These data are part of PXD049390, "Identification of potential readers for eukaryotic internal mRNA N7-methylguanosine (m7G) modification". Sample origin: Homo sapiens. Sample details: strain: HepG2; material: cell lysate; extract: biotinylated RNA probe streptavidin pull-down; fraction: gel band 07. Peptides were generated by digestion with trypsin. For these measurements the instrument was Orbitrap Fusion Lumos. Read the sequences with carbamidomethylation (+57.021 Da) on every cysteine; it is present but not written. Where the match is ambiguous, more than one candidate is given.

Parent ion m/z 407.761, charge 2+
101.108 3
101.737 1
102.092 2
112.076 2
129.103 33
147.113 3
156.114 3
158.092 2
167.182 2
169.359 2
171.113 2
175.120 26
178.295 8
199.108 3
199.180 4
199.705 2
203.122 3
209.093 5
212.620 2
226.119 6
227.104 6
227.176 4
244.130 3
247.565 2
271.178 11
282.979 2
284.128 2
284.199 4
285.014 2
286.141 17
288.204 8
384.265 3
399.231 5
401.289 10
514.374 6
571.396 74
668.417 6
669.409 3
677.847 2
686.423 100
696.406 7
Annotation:
- y1, 175.120
- y2, 288.204
- y3, 401.289
- y4, 514.374
- y5, 571.396
- y6, 686.423
- b2, 244.130
- y1-NH3, 158.092
- y2-NH3, 271.178
- y3-NH3, 384.265
- y6-H2O, 668.417
- b2-H2O, 226.119
- b2-NH3, 227.104
- b3-NH3, 284.128
- b4-NH3^2, 199.108
- a1, 101.108
- int GL, 171.113
- int LI-CO, 199.180
- int LI, 227.176
- int GLI, 284.199
- int DGL, 286.141
Leading candidate: KDGLIIR
Confidence: confident
Lower-ranked matches: none found
PTMs: none
Formula: C36H67N11O10
Backbone bonds with an ion: 6 of 6
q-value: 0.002
Order taken from the database: none